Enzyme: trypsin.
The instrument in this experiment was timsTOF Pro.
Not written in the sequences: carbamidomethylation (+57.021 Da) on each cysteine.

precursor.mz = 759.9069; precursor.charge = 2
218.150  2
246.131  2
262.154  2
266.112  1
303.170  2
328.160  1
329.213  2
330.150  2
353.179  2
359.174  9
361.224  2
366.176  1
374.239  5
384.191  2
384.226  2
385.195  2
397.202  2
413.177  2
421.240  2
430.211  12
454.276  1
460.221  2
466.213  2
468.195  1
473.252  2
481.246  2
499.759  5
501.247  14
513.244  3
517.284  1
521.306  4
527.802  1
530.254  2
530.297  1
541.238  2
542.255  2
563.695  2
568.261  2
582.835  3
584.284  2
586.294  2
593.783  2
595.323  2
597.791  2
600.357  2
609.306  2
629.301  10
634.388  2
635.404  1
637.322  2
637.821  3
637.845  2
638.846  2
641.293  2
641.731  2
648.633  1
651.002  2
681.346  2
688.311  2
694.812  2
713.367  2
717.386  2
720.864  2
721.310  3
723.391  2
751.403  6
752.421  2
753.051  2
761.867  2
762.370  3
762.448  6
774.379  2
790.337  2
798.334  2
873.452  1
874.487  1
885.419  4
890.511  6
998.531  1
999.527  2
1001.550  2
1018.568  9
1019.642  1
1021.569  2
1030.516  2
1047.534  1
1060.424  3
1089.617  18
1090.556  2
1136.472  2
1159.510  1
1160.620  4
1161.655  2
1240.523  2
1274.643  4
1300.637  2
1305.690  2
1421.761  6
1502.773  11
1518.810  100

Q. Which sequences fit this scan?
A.
#1 PFNAAQQQLFGAVK: 0.99

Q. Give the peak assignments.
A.
mz,ion
374.239,y4+
521.306,y5+
634.388,y6+
762.448,y7+
890.511,y8+
1018.568,y9+
1089.617,y10+
1160.620,y11+
637.845,y12++
1421.761,y13+
359.174,b3+
430.211,b4+
501.247,b5+
629.301,b6+
885.419,b8+
1001.550,y9-NH3+
413.177,b4-NH3+
473.252,a5+
751.403,precursor-NH3++
1518.810,precursor+
328.160,internal AQQ